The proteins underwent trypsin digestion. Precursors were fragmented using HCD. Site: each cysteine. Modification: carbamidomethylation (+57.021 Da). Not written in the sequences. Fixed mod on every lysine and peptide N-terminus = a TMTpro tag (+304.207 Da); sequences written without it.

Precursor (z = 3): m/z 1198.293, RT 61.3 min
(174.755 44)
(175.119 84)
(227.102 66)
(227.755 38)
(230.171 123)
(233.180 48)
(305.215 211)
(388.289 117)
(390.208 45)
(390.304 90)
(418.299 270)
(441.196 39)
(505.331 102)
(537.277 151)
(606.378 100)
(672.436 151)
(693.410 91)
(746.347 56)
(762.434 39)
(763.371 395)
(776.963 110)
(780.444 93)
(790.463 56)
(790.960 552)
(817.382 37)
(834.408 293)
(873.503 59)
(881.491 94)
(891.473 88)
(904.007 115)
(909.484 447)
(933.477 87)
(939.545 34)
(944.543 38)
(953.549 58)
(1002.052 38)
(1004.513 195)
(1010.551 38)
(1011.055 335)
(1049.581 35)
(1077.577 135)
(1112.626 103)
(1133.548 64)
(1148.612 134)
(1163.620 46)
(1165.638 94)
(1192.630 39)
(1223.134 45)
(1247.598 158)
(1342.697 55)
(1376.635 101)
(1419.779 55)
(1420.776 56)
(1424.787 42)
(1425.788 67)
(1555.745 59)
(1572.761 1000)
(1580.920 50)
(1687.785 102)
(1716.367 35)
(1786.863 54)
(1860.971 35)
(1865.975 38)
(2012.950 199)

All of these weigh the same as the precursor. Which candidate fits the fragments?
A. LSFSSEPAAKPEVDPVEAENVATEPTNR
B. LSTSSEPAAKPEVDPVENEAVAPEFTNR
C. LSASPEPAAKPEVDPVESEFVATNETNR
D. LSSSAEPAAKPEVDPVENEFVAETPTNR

It's B: LSTSSEPAAKPEVDPVENEAVAPEFTNR.

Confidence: firm
Marked peaks:
- y14, 1572.761
- b10^2+, 790.960
- b6, 909.484
- y6, 763.371
- b14^2+, 1011.055
- y7, 834.408
- b1, 418.299
- whole tag, 305.215
- y18, 2012.950
- y9, 1004.513
- y11, 1247.598
- y4, 537.277
- internal-PAAK, 672.436
- b8, 1077.577
- b9, 1148.612
- b12^2+, 904.007
- y15, 1687.785
- b2, 505.331
- y12, 1376.635
- b3, 606.378
- a6, 881.491
- b5, 780.444
- b4, 693.410
- a1, 390.304
- b6-H2O, 891.473
- y8, 933.477
- y1, 175.119
- internal-EP, 227.102
- y10, 1133.548
- y14-NH3, 1555.745
- b13^2+, 953.549
- y6-NH3, 746.347
- y22^2+, 1342.697
- y16, 1786.863
- b10, 1580.920
- y3, 390.208
- y19^2+, 1223.134
- b5-H2O, 762.434
- prec-NH3^3+, 1192.630
- internal-PEVD, 441.196
- b14-H2O^2+, 1002.052
- b13-H2O^2+, 944.543
- y7-NH3, 817.382
- a8, 1049.581